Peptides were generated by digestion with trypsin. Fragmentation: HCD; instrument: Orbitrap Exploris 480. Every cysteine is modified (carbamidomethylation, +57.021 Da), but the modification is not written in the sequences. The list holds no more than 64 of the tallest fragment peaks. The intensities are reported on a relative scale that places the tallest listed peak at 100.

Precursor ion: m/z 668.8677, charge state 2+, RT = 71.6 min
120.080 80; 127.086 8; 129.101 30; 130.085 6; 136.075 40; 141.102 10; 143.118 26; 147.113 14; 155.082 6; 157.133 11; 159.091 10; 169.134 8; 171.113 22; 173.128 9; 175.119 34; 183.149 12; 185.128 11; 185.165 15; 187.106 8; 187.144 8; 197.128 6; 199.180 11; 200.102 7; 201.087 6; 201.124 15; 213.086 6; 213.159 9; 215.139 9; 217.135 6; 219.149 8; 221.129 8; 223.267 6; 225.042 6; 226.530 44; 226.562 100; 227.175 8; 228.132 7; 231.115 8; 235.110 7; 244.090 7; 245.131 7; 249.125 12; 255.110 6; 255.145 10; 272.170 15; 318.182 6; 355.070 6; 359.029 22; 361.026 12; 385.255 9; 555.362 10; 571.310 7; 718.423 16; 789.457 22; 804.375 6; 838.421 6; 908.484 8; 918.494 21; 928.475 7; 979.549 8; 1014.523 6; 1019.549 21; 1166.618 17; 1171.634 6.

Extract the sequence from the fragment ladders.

Converting the precursor at m/z 668.8677 (2+) to neutral mass gives 1335.721 Da.

From the C-terminus, the y series, with water plus one proton (19.018) as its origin:
y1 175.119: +156.101 = R
y2 272.170: +97.051 = P
y3 385.255: +113.085 = L/I
y5 555.362: +170.107 = a gap that may be A + V, or G + L/I (this step gives no order)
y6 718.423: +163.061 = Y
y7 789.457: +71.034 = A
y8 918.494: +129.037 = E
y9 1019.549: +101.055 = T
y10 1166.618: +147.069 = F
Between the last y ion and the whole peptide (MH+): 170.11 = a gap that may be A + V, or G + L/I (this step gives no order)

We read the b series from the N-terminus, starting from a proton (1.007):
b2 171.113: +170.106 = a gap that may be A + V, or G + L/I (this step gives no order)
b3 318.182: +147.069 = F

These steps get as far as [170.106]FTEAY[170.107]LPR, leaving the gaps open. I and L are not distinguished.

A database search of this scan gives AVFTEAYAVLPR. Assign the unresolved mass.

The gap of 170.106 is AV, calculated 170.106.
The gap of 170.107 is AV, calculated 170.106.
Whole peptide: calculated 1335.719 Da, measured 1335.721.

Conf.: confident, 99%
What each peak is: 120.080 = Imm-F, 136.075 = Imm-Y, 175.119 = y(1), 143.118 = a(2), 171.113 = b(2), 789.457 = y(7), 1019.549 = y(9), 918.494 = y(8), 1166.618 = y(10), 718.423 = y(6), 272.170 = y(2), 255.145 = y(2)-NH3, 555.362 = y(5), 385.255 = y(3), 318.182 = b(3)